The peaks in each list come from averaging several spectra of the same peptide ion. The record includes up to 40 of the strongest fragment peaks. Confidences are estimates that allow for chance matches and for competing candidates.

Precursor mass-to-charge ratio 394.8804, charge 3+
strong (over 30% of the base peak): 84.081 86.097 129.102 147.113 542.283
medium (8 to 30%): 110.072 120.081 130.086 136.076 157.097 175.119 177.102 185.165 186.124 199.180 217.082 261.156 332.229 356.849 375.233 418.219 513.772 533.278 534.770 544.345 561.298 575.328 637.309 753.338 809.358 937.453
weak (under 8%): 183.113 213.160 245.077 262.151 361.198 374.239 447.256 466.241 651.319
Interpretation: VGFRFEDGKK
Est. probability: 99%
Formula: C54H83N15O15
Calculated monoisotopic mass: 1181.6193 Da
Intensity explained: 54%
Bonds covered: 5 of 9
Source protein: Large ribosomal subunit protein uL24 (rplX, P60624)
Protein positions: 83-92
Interpreted peaks: 84.081 [Imm-K-NH3]; 120.081 [Imm-F]; 129.102 [a(2)]; 130.086 [y(1)-NH3]; 147.113 [y(1)]; 157.097 [b(2)]; 186.124 [internal-GK]; 217.082 [internal-ED-CO]; 245.077 [internal-ED]; 332.229 [y(3)]; 361.198 [internal-GFR]; 447.256 [y(4)]; 513.772 [y(8) 2+]; 533.278 [y(9)-H2O 2+]; 542.283 [y(9) 2+]

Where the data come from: The analysed material came from Escherichia coli. Dissociation method: HCD.